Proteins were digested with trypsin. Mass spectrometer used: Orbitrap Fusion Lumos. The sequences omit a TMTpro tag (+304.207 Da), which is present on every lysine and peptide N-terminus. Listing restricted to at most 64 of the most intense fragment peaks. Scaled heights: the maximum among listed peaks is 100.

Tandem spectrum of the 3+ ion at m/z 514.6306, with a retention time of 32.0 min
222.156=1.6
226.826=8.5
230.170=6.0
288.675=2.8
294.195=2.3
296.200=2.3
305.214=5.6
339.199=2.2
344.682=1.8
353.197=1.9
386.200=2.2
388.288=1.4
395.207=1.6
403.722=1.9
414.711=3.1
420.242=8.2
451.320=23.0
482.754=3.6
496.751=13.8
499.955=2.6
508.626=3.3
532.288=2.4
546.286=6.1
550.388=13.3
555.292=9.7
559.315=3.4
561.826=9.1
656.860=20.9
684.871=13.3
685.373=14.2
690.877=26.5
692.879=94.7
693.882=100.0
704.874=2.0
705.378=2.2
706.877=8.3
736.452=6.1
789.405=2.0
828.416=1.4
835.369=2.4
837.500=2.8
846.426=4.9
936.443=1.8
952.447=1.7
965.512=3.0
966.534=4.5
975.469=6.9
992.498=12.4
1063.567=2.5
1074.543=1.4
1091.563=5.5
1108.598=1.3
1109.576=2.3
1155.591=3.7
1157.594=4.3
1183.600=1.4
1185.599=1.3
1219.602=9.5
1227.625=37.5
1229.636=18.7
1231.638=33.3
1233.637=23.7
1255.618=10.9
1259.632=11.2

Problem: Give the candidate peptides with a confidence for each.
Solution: DRETGEVK
Reliability: 0.99
Runners-up: none

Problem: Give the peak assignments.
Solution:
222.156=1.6 [unassigned]
226.826=8.5 [unassigned]
230.170=6.0 [unassigned]
288.675=2.8 [b2^2]
294.195=2.3 [unassigned]
296.200=2.3 [unassigned]
305.214=5.6 [cleaved tag]
339.199=2.2 [unassigned]
344.682=1.8 [b3-NH3^2]
353.197=1.9 [b3^2]
386.200=2.2 [unassigned]
388.288=1.4 [unassigned]
395.207=1.6 [b4-NH3^2]
403.722=1.9 [b4^2]
414.711=3.1 [unassigned]
420.242=8.2 [b1]
451.320=23.0 [y1]
482.754=3.6 [unassigned]
496.751=13.8 [b6^2]
499.955=2.6 [unassigned]
508.626=3.3 [prec-H2O^3]
532.288=2.4 [unassigned]
546.286=6.1 [b7^2]
550.388=13.3 [y2]
555.292=9.7 [unassigned]
559.315=3.4 [b2-NH3]
561.826=9.1 [y7^2]
656.860=20.9 [unassigned]
684.871=13.3 [unassigned]
685.373=14.2 [unassigned]
690.877=26.5 [unassigned]
692.879=94.7 [unassigned]
693.882=100.0 [unassigned]
704.874=2.0 [unassigned]
705.378=2.2 [b3]
706.877=8.3 [unassigned]
736.452=6.1 [y4]
789.405=2.0 [b4-NH3]
828.416=1.4 [unassigned]
835.369=2.4 [unassigned]
837.500=2.8 [y5]
846.426=4.9 [b5-NH3]
936.443=1.8 [unassigned]
952.447=1.7 [unassigned]
965.512=3.0 [unassigned]
966.534=4.5 [y6]
975.469=6.9 [b6-NH3]
992.498=12.4 [b6]
1063.567=2.5 [a7]
1074.543=1.4 [b7-NH3]
1091.563=5.5 [b7]
1108.598=1.3 [unassigned]
1109.576=2.3 [unassigned]
1155.591=3.7 [unassigned]
1157.594=4.3 [unassigned]
1183.600=1.4 [unassigned]
1185.599=1.3 [unassigned]
1219.602=9.5 [unassigned]
1227.625=37.5 [unassigned]
1229.636=18.7 [unassigned]
1231.638=33.3 [unassigned]
1233.637=23.7 [unassigned]
1255.618=10.9 [unassigned]
1259.632=11.2 [unassigned]

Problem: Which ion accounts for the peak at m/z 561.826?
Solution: m/z: 561.826 | Ion: y7^2 | Description: the last 7 residues (RETGEVK), charge 2+

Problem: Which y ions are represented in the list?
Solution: y1, y2, y4, y5, y6 and y7.